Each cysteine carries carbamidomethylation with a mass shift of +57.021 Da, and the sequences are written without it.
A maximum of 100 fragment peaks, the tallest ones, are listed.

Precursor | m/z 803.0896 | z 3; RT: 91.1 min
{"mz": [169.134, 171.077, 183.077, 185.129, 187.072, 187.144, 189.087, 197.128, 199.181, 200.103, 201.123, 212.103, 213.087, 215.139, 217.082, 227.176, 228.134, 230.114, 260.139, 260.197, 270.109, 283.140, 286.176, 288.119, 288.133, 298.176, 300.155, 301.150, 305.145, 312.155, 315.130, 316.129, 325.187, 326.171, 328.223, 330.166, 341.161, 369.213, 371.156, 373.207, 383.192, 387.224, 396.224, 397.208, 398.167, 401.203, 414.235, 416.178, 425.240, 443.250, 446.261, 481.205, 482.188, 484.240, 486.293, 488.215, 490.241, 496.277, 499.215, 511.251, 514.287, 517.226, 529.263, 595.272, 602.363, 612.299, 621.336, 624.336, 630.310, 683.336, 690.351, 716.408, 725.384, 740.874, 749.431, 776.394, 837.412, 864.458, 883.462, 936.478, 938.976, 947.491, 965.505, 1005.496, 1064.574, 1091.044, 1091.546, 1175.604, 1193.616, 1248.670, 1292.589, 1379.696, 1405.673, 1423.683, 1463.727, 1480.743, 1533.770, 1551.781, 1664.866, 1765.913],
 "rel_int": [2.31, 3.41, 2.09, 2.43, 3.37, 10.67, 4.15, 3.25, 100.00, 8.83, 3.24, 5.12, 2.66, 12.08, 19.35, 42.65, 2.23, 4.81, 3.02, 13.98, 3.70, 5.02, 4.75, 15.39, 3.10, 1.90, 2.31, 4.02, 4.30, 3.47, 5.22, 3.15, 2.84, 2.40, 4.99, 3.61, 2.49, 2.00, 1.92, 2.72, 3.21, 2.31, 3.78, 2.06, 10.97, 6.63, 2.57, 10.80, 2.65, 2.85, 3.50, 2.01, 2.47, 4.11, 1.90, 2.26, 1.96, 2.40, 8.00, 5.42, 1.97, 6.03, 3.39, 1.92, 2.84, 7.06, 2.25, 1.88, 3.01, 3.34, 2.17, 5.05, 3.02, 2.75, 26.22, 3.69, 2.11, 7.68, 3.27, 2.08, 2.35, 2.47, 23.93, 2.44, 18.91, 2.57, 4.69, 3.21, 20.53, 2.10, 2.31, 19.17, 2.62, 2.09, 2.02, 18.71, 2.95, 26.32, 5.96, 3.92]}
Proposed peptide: LLTDAQTIATWN(+0.98)VTDFRAELK
Chance of being right: 0.90
Modified residues: deamidation on N12
Error: +1.6 ppm
Matched intensity: 68%
Bond coverage: 11 of 20
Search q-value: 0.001
Annotation: [(185.129, "IA internal"), (187.072, "DA internal"), (187.144, "LT-28 internal"), (189.087, "TD-28 internal"), (197.128, "LT-18 internal"), (199.181, "a2"), (200.103, "AQ internal"), (201.123, "VT internal"), (212.103, "QT-18 internal"), (215.139, "LT internal"), (217.082, "TD internal"), (227.176, "b2"), (230.114, "QT internal"), (260.139, "TW-28 internal"), (260.197, "y2"), (270.109, "TDA-18 internal"), (283.140, "AQT-18 internal"), (286.176, "TIA internal"), (288.119, "TDA internal"), (288.133, "TW internal"), (301.150, "AQT internal"), (312.155, "LTD-18 internal"), (315.130, "DAQ internal"), (328.223, "b3"), (330.166, "LTD internal"), (387.224, "TIAT internal"), (401.203, "LTDA internal"), (414.235, "AQTI internal"), (416.178, "TDAQ internal"), (425.240, "b4-18"), (443.250, "b4"), (486.293, "a5"), (490.241, "DFRA internal"), (496.277, "b5-18"), (514.287, "b5"), (624.336, "b6-18"), (690.351, "y11(2+)"), (725.384, "b7-18"), (740.874, "y12(2+)"), (776.394, "y13(2+)"), (883.462, "y15(2+)"), (938.976, "y16-17(2+)"), (947.491, "y16(2+)"), (1091.044, "y19(2+)"), (1091.546, "y19(2+) iso1"), (1175.604, "y10-18"), (1193.616, "y10"), (1379.696, "y11"), (1463.727, "y12-17"), (1480.743, "y12"), (1533.770, "y13-18"), (1551.781, "y13"), (1664.866, "y14"), (1765.913, "y15")]

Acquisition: For digestion, trypsin was used. MS used: Q Exactive.